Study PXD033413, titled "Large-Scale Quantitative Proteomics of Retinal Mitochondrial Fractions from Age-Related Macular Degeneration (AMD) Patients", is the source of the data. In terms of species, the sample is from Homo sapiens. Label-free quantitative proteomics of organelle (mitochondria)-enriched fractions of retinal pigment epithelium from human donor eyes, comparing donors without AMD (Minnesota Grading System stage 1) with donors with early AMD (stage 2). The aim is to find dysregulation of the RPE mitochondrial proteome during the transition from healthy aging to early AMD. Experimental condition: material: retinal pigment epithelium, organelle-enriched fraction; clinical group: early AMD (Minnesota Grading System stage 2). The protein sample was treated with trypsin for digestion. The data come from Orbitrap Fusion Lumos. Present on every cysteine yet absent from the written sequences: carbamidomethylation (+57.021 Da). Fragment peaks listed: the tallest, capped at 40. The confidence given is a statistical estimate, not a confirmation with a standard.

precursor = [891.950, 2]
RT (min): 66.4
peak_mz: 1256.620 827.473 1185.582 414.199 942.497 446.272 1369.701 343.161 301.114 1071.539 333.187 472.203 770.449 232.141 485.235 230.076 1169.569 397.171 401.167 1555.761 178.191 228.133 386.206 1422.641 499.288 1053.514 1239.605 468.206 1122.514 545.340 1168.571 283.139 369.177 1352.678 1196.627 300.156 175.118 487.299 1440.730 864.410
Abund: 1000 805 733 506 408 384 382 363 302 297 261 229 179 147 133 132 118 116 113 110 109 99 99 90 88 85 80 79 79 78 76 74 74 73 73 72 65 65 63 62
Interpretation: INDALANEDGPQVLTGR, probability 99%
Modifications: none | Explained intensity: 82% | Bonds covered: 14 of 16 | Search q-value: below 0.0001 | Protein: Membrane-associated phosphatidylinositol transfer protein 2 (PITPNM2, Q9BZ72) | Residues whose order the peaks leave open: I1-N2, P11-Q12
Assigned peaks: 175.118 y1; 228.133 b2; 230.076 internal ND; 232.141 y2; 283.139 internal GPQ; 300.156 internal DAL; 301.114 internal NDA; 333.187 y3; 343.161 b3; 397.171 b4-17; 414.199 b4; 446.272 y4; 545.340 y5; 770.449 y7; 827.473 y8; 942.497 y9; 1071.539 y10; 1168.571 y11-17; 1185.582 y11; 1239.605 y12-17; 1256.620 y12; 1352.678 y13-17; 1369.701 y13; 1440.730 y14; 1555.761 y15